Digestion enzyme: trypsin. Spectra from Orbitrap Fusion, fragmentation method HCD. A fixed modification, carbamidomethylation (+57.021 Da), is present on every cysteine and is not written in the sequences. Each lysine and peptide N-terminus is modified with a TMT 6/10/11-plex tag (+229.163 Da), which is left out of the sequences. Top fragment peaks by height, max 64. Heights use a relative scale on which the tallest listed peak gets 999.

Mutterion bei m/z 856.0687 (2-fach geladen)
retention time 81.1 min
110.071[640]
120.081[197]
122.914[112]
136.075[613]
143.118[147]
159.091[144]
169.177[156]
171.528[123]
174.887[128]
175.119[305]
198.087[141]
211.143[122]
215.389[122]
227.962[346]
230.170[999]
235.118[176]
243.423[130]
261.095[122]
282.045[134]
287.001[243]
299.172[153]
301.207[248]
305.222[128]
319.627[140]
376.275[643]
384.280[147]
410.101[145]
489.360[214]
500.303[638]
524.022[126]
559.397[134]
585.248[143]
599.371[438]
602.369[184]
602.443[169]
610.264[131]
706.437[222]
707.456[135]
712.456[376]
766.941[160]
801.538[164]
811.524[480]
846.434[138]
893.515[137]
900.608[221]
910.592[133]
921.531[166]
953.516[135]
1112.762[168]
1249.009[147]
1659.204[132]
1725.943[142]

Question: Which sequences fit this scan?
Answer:
  AAQVIVVQALIK	99%

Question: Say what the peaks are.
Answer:
230.170: intact tag
299.172: int. AQV
301.207: b1
376.275: y1
489.360: y2
500.303: b3
599.371: b4
602.443: y3
712.456: b5
801.538: y5
811.524: b6
900.608: y6
910.592: b7
1112.762: y8

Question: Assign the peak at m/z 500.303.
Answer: The peak at m/z 500.303 is b3: the first 3 residues (AAQ), charge 1+.

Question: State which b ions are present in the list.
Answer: b1, b3, b4, b5, b6 and b7.